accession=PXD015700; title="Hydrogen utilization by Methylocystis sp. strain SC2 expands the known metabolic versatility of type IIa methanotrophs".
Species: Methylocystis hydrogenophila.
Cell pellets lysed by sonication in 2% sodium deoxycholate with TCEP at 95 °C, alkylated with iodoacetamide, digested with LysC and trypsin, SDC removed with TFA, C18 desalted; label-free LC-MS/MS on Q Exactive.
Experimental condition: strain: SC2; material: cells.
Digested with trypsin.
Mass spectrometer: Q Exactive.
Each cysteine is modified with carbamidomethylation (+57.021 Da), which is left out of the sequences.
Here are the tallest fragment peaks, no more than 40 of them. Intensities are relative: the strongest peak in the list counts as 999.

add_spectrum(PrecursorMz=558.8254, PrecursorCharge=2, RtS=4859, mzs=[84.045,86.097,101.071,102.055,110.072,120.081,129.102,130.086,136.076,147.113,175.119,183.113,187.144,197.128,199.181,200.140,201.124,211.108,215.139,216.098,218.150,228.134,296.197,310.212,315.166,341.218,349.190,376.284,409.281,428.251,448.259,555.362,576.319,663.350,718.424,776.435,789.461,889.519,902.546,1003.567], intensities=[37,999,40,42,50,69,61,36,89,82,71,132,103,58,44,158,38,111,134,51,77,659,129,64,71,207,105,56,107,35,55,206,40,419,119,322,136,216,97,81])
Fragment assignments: y1 at 147.113 | y2 at 218.150 | y3 at 349.190 | y4 at 448.259 | y5 at 576.319 | y6 at 663.350 | y7 at 776.435 | y8 at 889.519 | y9 at 1003.567 | b2 at 228.134 | b3 at 341.218 | y1-H2O at 129.102 | y1-NH3 at 130.086 | y2-NH3 at 201.124 | b2-NH3 at 211.108 | a2 at 200.140 | internal-SQ at 216.098 | internal-SQV at 315.166 | internal-NLLS at 428.251 | imm. Q-NH3 at 84.045 | imm. L/I at 86.097 | imm. Q at 101.071
Top candidate: LNLLSQVMAK 99%
Modified residues: none
Elemental formula: C49H89N13O14S
Calculated mass: 1115.6373 Da
Observed mass: 1115.636 Da
Stretches of unproven order: none